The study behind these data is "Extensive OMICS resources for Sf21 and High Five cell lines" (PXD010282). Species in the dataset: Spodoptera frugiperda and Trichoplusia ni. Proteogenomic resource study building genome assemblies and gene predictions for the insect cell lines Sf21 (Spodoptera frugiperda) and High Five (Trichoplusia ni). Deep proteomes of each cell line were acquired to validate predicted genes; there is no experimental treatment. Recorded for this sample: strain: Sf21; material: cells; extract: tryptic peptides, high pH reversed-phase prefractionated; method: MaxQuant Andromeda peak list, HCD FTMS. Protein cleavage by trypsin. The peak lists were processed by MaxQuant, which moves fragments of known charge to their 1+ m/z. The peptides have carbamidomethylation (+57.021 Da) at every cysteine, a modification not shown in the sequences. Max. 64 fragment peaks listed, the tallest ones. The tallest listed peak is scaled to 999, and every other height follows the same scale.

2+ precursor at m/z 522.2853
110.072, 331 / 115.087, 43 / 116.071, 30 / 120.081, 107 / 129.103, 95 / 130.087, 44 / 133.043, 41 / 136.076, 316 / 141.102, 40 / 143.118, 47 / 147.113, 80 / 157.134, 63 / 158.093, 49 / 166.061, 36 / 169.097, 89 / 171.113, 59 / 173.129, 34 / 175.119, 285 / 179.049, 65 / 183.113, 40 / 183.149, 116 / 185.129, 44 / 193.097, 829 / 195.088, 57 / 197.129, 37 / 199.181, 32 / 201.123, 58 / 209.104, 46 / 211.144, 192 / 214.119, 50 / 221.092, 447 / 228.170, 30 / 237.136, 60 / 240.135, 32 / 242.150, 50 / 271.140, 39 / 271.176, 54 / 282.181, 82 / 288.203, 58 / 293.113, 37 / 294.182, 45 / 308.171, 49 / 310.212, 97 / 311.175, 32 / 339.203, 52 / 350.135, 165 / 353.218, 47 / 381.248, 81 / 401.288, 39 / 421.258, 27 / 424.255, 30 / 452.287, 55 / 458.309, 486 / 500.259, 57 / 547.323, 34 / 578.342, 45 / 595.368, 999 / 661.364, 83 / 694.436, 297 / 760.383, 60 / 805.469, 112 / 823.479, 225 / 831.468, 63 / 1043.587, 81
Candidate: GYEVHGILR
Certainty: very strong
Alternative assignments: none
Elemental formula: C47H74N14O13
Calculated mass: 1042.5560 Da
Precursor error: +0.1 ppm
Explained intensity: 68%
Bonds covered: 7 of 8
What each peak is: y5 595.368; a2 193.097; y4 458.309; b2 221.092; imm(H) 110.072; imm(Y) 136.076; y6 694.436; y1 175.119; y7 823.479; b3 350.135; y7-H2O 805.469; int(VH) 237.136; int(GI) 171.113; y2 288.203; int(HG) 195.088; y2-NH3 271.176; y1-NH3 158.093; int(HGI) 308.171; int(GI-CO) 143.118; y5-NH3 578.342; y3 401.288; int(YE) 293.113; int(HGIL) 421.258